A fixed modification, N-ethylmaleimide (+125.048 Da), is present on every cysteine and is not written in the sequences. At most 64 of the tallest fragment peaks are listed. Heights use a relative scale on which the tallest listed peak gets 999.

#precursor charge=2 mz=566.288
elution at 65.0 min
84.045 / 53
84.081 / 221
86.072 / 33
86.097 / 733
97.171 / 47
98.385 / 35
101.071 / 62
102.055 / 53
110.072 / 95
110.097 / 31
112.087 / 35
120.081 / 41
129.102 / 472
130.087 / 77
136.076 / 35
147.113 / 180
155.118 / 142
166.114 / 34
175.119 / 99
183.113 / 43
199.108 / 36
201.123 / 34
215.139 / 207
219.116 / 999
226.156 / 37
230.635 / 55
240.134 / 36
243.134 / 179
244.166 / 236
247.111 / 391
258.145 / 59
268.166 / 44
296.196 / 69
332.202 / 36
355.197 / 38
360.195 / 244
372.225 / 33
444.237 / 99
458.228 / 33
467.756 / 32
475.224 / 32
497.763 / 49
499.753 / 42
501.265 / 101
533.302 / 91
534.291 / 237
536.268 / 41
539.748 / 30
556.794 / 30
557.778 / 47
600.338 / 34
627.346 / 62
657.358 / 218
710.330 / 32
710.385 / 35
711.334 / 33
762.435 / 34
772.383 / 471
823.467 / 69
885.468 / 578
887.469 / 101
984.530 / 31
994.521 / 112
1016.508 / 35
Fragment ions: 84.045: imm(E-H2O), 84.081: imm(K-NH3), 86.097: imm(L/I), 101.071: imm(Q), 102.055: imm(E), 129.102: y1-H2O, 130.087: y1-NH3, 147.113: y1, 183.113: b2-CH4SO, 219.116: a2, 226.156: y2-H2O, 244.166: y2, 247.111: b2, 296.196: b3-CH4SO, 332.202: a3, 355.197: y3-NH3, 360.195: b3, 372.225: y3, 475.224: b4, 501.265: y4, 534.291: prec-CH4SO++, 557.778: prec-NH3++, 600.338: y5, 657.358: y6, 772.383: y7, 885.468: y8, 984.530: y9
Peptide matches:
- M[+15.9949]VIDGVEQPK (confidence 99%)
Formula: C48H82N12O17S; Matched intensity: 72%; Bonds covered: 9 of 9; Species: Drosophila melanogaster; Measured neutral mass: 1130.561 Da

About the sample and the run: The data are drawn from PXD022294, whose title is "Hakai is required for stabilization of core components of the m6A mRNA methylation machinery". The sample material stems from Drosophila melanogaster. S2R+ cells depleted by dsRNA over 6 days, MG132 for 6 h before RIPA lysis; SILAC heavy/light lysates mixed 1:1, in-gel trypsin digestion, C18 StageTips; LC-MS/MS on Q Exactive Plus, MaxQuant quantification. Recorded for this sample: strain: S2R+; material: cells; genotype: control knockdown (lacZ dsRNA). Enzymatic digestion was performed using trypsin. The fragmentation method was HCD, and the measurements were made on Q Exactive Plus.